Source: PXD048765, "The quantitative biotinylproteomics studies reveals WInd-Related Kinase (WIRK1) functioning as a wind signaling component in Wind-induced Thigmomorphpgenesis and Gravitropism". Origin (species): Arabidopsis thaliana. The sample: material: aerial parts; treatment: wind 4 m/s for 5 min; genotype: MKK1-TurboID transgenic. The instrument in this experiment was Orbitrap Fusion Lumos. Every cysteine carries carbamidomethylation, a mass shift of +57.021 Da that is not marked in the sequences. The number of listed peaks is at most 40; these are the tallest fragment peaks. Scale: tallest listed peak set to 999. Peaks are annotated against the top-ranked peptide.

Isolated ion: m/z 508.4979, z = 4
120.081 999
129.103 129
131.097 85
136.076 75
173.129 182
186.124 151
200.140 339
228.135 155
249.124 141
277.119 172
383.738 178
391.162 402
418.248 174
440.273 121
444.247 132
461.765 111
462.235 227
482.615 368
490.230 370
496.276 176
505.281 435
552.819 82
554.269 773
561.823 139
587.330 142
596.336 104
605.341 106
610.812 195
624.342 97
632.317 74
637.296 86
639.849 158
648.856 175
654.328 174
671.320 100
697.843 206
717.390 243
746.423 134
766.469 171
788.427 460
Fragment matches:
120.081  Imm-F
554.269  y9(2+)
505.281  y9-H3PO4(2+)
391.162  b3
490.230  b4
462.235  a4
697.843  y12(2+)
610.812  y10(2+)
383.738  y6(2+)
648.856  y12-H3PO4(2+)
654.328  y11(2+)
418.248  y7-H3PO4(2+)
277.119  b2
766.469  y6
249.124  a2
561.823  y10-H3PO4(2+)
129.103  y1-H2O
440.273  y3
461.765  y8-H3PO4(2+)
605.341  y11-H3PO4(2+)
637.296  b5
Putative peptide: FENVFSSISSS[Phospho]PTKHRK (confidence 95%)
PTMs: phosphorylation on S11 | Intensity explained: 63% | Residues the ladder does not order: F1-E2, S9-S11, P12-K14, H15-K17